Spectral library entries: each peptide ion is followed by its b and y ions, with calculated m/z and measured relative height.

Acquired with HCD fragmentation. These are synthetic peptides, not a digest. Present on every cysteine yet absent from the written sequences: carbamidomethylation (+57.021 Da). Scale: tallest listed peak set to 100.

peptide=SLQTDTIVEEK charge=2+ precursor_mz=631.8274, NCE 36
ion 504.27: 100 "y4"
ion 201.12: 62 "b2"
ion 934.47: 56 "y8"
ion 276.16: 55 "y2"
ion 405.20: 53 "y3"
ion 718.40: 32 "y6"
ion 833.43: 31 "y7"
ion 617.35: 30 "y5"
ion 147.11: 28 "y1"
ion 1062.53: 19 "y9"
ion 329.18: 13 "b3"
ion 430.23: 3 "b4"
ion 545.26: 1 "b5"
ion 646.30: 1 "b6"

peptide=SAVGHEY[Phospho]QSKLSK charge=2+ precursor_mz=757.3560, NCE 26
ion 628.79: 100 "y10(2+)"
ion 678.32: 82 "y11(2+)"
ion 600.28: 50 "y9(2+)"
ion 684.30: 50 "b12(2+)"
ion 234.14: 48 "y2"
ion 933.44: 38 "y7"
ion 1167.48: 28 "b10"
ion 347.23: 21 "y3"
ion 640.79: 20 "b11(2+)"
ion 581.27: 17 "b6"
ion 1062.49: 16 "y8"
ion 452.23: 15 "b5"
ion 584.25: 14 "b10(2+)"
ion 952.36: 14 "b8"
ion 1256.57: 14 "y10"
ion 1280.57: 12 "b11"

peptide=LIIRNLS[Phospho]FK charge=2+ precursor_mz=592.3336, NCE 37
ion 147.11: 100 "y1"
ion 227.18: 60 "b2"
ion 610.40: 34 "b5"
ion 294.18: 25 "y2"
ion 496.36: 22 "b4"
ion 723.49: 22 "b6"

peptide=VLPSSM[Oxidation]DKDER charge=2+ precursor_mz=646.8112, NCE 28
ion 540.73: 100 "y9(2+)"
ion 1080.46: 19 "y9"
ion 304.16: 16 "y2"
ion 213.16: 6 "b2"
ion 597.28: 6 "y10(2+)"
ion 989.46: 6 "b9"
ion 896.38: 2 "y7"
ion 983.41: 2 "y8"
ion 175.12: 1 "y1"
ion 492.21: 1 "y8(2+)"
ion 547.28: 1 "y4"

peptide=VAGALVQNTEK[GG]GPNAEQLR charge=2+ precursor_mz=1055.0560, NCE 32
ion 884.46: 100 "y8"
ion 1598.79: 48 "y13"
ion 412.26: 44 "b5"
ion 1470.73: 44 "y12"
ion 1126.60: 38 "y9"
ion 1356.69: 36 "y11"
ion 827.44: 32 "y7"
ion 299.17: 29 "b4"
ion 1255.64: 28 "y10"
ion 228.13: 17 "b3"
ion 511.32: 17 "b6"
ion 1697.86: 15 "y14"
ion 175.12: 12 "y1"
ion 416.26: 11 "y3"
ion 545.30: 11 "y4"
ion 288.20: 8 "y2"
ion 616.34: 8 "y5"
ion 849.43: 7 "y14(2+)"
ion 171.11: 4 "b2"

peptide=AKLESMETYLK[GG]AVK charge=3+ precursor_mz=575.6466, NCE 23
ion 559.36: 100 "y4"
ion 672.44: 93 "y5"
ion 763.40: 61 "y12(2+)"
ion 835.50: 50 "y6"
ion 890.43: 45 "b8"
ion 789.91: 43 "b13(2+)"
ion 789.38: 41 "b7"
ion 468.78: 37 "y7(2+)"
ion 147.11: 36 "y1"
ion 1053.49: 36 "b9"
ion 418.26: 32 "y6(2+)"
ion 936.55: 30 "y7"
ion 317.22: 28 "y3"
ion 704.86: 27 "b11(2+)"
ion 200.14: 26 "b2"
ion 336.72: 25 "y5(2+)"
ion 246.18: 22 "y2"
ion 740.38: 22 "b12(2+)"
ion 660.34: 19 "b6"
ion 445.72: 16 "b8(2+)"
ion 706.86: 15 "y11(2+)"
ion 395.19: 13 "b7(2+)"
ion 642.34: 13 "y10(2+)"
ion 1065.59: 11 "y8"
ion 1166.58: 11 "b10"
ion 442.27: 9 "b4"
ion 529.30: 9 "b5"
ion 533.30: 9 "y8(2+)"
ion 527.25: 7 "b9(2+)"
ion 583.79: 6 "b10(2+)"
ion 598.82: 5 "y9(2+)"
ion 280.18: 4 "y4(2+)"
ion 827.45: 4 "y13(2+)"
ion 313.22: 3 "b3"

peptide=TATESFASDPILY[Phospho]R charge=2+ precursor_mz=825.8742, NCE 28
ion 741.37: 100 "y5"
ion 1014.47: 60 "y8"
ion 943.43: 49 "y7"
ion 1248.57: 35 "y10"
ion 1161.53: 26 "y9"
ion 856.40: 16 "y6"
ion 173.09: 14 "b2"
ion 472.22: 13 "y7(2+)"
ion 175.12: 12 "y1"
ion 418.15: 11 "y2"
ion 274.14: 10 "b3"
ion 531.23: 10 "y3"
ion 490.21: 4 "b5"

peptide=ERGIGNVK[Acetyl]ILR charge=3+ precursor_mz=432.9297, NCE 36
ion 401.29: 100 "y3"
ion 571.39: 89 "y4"
ion 627.32: 68 "b6"
ion 175.12: 57 "y1"
ion 288.20: 46 "y2"
ion 726.39: 44 "b7"
ion 513.28: 23 "b5"
ion 670.46: 10 "y5"
ion 286.15: 8 "b2"
ion 343.17: 7 "b3"
ion 456.26: 6 "b4"
ion 286.20: 5 "y4(2+)"
ion 335.73: 3 "y5(2+)"
ion 896.49: 2 "b8"

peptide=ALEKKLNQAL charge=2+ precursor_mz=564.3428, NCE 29
ion 185.13: 100 "b2"
ion 498.80: 54 "b9(2+)"
ion 463.28: 46 "b8(2+)"
ion 943.56: 46 "y8"
ion 472.28: 38 "y8(2+)"
ion 528.82: 31 "y9(2+)"
ion 683.45: 31 "b6"
ion 814.51: 31 "y7"
ion 203.14: 23 "y2"
ion 407.76: 23 "y7(2+)"
ion 686.42: 23 "y6"
ion 132.10: 15 "y1"
ion 314.17: 15 "b3"
ion 570.36: 15 "b5"
ion 797.49: 15 "b7"
ion 925.55: 15 "b8"

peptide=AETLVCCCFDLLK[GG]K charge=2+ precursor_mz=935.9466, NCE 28
ion 1357.61: 100 "y9"
ion 302.13: 40 "b3"
ion 1456.67: 37 "y10"
ion 1197.58: 33 "y8"
ion 415.22: 32 "b4"
ion 389.25: 28 "y2"
ion 835.91: 20 "y12(2+)"
ion 679.31: 18 "y9(2+)"
ion 514.29: 16 "b5"
ion 1037.54: 16 "y7"
ion 502.33: 15 "y3"
ion 728.84: 15 "y10(2+)"
ion 615.42: 13 "y4"
ion 201.09: 12 "b2"
ion 730.45: 10 "y5"
ion 877.51: 9 "y6"
ion 147.11: 8 "y1"
ion 785.38: 8 "y11(2+)"
ion 674.32: 5 "b6"
ion 1569.76: 4 "y11"
ion 900.43: 3 "y13(2+)"
ion 1256.47: 3 "b10"
ion 834.35: 2 "b7"
ion 1369.56: 2 "b11"
ion 1482.64: 2 "b12"
ion 1670.81: 2 "y12"
ion 1724.78: 2 "b13"
ion 599.29: 1 "y8(2+)"

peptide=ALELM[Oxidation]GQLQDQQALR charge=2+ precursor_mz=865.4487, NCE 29
ion 1156.61: 100 "y10"
ion 858.44: 66 "y7"
ion 971.53: 63 "y8"
ion 314.17: 51 "b3"
ion 730.38: 44 "y6"
ion 185.13: 40 "b2"
ion 1303.64: 32 "y11"
ion 615.36: 30 "y5"
ion 175.12: 27 "y1"
ion 359.24: 20 "y3"
ion 427.26: 19 "b4"
ion 288.20: 18 "y2"
ion 487.30: 18 "y4"
ion 1099.59: 16 "y9"
ion 708.87: 15 "y12(2+)"
ion 574.29: 13 "b5"
ion 652.32: 11 "y11(2+)"
ion 759.37: 10 "b7"
ion 872.45: 8 "b8"
ion 1416.73: 7 "y12"
ion 631.31: 4 "b6"
ion 1545.77: 3 "y13"
ion 1000.51: 2 "b9"
ion 1115.54: 1 "b10"